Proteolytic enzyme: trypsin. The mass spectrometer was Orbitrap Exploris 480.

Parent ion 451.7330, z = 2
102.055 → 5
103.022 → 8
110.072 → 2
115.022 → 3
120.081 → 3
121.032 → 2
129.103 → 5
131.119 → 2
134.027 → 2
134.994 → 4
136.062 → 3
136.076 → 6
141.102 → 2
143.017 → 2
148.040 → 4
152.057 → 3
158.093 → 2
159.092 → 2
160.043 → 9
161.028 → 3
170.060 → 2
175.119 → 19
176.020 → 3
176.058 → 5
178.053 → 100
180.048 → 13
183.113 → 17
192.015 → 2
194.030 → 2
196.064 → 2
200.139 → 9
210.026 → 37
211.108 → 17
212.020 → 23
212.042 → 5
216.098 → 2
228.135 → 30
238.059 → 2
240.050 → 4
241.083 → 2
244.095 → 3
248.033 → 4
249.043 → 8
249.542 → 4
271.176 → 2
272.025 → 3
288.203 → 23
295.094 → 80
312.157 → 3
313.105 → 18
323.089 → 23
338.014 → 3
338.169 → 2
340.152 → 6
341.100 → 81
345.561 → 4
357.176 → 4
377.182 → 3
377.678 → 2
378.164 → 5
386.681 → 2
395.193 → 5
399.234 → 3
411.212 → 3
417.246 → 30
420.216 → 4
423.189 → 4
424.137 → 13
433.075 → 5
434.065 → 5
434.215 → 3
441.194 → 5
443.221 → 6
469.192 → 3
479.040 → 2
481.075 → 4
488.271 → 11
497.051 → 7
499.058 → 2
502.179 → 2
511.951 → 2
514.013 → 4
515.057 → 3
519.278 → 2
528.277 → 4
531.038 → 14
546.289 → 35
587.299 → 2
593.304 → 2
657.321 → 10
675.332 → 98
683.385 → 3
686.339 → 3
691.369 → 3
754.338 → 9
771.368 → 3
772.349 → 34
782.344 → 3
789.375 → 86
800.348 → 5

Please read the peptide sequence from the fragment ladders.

Since the precursor at m/z 451.7330 has charge 2+, its neutral mass is 901.451 Da.

The y-ion series, read from the C-terminus, with a start of 19.018 (water plus a proton):
y1 175.119: +156.101 = R
y2 288.203: +113.084 = L/I
y3 417.246: +129.043 = E
y4 546.289: +129.043 = E
y5 675.332: +129.043 = E
y6 789.375: +114.043 = N
Beyond the last y ion, up to the whole peptide (MH+): 113.08 = L/I

The b series goes from the N-terminus, and its starting value is a proton (1.007):
b2 228.135: +227.128 = perhaps A + R, or L/I + N, or Q + V (order unknown)
b3 357.176: +129.041 = E

Peptide match LNEEEIR; calc. mass 901.451 Da. The ladders do not distinguish L from I.

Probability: 99%
Identified fragments: {"675.332": "y5", "789.375": "y6", "546.289": "y4", "772.349": "y6-17", "417.246": "y3", "228.135": "b2", "288.203": "y2", "175.119": "y1", "211.108": "b2-17", "657.321": "y5-18", "200.139": "a2", "443.221": "precursor-17^2+", "340.152": "b3-17", "102.055": "immonium E", "395.193": "y6^2+", "357.176": "b3", "528.277": "y4-18", "399.234": "y3-18", "771.368": "y6-18", "469.192": "b4-17", "158.093": "y1-17", "502.179": "NEEE internal", "386.681": "y6-17^2+", "271.176": "y2-17", "338.169": "y5^2+"}